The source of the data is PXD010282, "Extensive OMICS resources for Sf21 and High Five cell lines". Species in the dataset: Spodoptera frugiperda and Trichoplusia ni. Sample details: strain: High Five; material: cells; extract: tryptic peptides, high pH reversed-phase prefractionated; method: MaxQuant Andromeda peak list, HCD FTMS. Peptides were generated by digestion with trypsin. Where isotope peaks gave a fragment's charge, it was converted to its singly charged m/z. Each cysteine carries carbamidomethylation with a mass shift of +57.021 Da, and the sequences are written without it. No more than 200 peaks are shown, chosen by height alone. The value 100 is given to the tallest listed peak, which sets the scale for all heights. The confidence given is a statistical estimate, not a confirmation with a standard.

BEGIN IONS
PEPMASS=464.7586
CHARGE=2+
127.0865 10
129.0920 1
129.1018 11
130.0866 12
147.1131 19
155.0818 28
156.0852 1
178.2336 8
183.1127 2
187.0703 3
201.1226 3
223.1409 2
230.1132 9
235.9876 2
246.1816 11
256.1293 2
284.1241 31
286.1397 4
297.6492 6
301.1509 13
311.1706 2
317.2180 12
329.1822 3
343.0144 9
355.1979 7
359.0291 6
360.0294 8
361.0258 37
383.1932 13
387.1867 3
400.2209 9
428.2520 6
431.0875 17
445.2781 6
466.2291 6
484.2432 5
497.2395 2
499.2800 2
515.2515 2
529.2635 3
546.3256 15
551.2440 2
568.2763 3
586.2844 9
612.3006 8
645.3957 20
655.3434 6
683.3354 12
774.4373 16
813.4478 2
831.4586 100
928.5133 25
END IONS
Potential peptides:
#1 PGEVTQAVK	99%
PTMs: none; Molecular formula: C40H69N11O14; Theoretical neutral mass: 927.5025 Da; Precursor mass error: +0.1 ppm; Explained intensity: 78%; Cleavages seen: 8 of 8; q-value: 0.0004; Stretches of unproven order: none
Marked peaks: 147.1131 is y1; 246.1816 is y2; 317.2180 is y3; 445.2781 is y4; 223.1409 is y4²⁺; 546.3256 is y5; 645.3957 is y6; 774.4373 is y7; 831.4586 is y8; 155.0818 is b2; 284.1241 is b3; 383.1932 is b4; 484.2432 is b5; 612.3006 is b6; 683.3354 is b7; 129.1018 is y1-H2O; 130.0866 is y1-NH3; 428.2520 is y4-NH3; 813.4478 is y8-H2O; 127.0865 is a2; 256.1293 is a3; 355.1979 is a4; 655.3434 is a7; 928.5133 is parent; 183.1127 is internal VT-H2O; 187.0703 is internal GE; 201.1226 is internal VT; 230.1132 is internal TQ; 286.1397 is internal GEV; 301.1509 is internal TQA; 311.1706 is internal VTQ-H2O; 329.1822 is internal VTQ; 387.1867 is internal GEVT; 400.2209 is internal VTQA; 156.0852 is b2 13C